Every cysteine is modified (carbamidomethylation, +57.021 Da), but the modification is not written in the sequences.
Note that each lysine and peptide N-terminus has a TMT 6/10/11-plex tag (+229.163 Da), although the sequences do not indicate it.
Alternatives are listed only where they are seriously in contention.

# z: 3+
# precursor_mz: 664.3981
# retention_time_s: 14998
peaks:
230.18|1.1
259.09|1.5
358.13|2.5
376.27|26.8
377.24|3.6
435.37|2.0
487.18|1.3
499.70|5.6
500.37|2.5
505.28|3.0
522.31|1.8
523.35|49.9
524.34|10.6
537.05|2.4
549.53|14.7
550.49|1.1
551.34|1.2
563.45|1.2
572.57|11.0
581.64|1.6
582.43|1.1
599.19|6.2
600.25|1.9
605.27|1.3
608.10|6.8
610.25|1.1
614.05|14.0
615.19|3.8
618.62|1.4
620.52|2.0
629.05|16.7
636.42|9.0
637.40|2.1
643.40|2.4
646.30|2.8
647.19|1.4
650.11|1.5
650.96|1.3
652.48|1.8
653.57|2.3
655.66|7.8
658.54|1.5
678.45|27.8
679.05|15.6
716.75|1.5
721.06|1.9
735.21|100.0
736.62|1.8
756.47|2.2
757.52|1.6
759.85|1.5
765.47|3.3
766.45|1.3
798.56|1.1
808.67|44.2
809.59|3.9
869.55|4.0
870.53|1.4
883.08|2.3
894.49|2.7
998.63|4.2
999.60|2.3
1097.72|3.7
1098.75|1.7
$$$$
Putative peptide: AQTLLLEVEEIFK
Confidence: 99%
Formula: C87[13C]8H157N17[15N]2O26; Precursor error: -1.6 ppm; Explained intensity: 72%; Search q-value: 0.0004; Species: Rattus norvegicus
Peak labels:
y1: 376.27
y2: 523.35
y3: 636.42
y4: 765.47
y5: 894.49
b4: 643.40
b5: 756.47
b6: 869.55
b7: 998.63
b8: 1097.72
b8++: 549.53
b9++: 614.05
b10++: 678.45
b11++: 735.21
b12++: 808.67
y2-H2O: 505.28
y1 isotope: 377.24
y2 isotope: 524.34
y3 isotope: 637.40
y4 isotope: 766.45
b6 isotope: 870.53
b7 isotope: 999.60
b8 isotope: 1098.75

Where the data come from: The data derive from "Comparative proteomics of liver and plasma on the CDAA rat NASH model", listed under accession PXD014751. Sample source (organism): Rattus norvegicus. Experimental condition: strain: Han Wistar (RjHan:WI); time: 12 weeks on diet; diet: CDAA and CSAA animals mixed in one TMT plex. The protease used was trypsin. Instrument: Orbitrap Fusion Lumos; fragmentation: CID. Expect fragment mass errors of up to 0.5 m/z.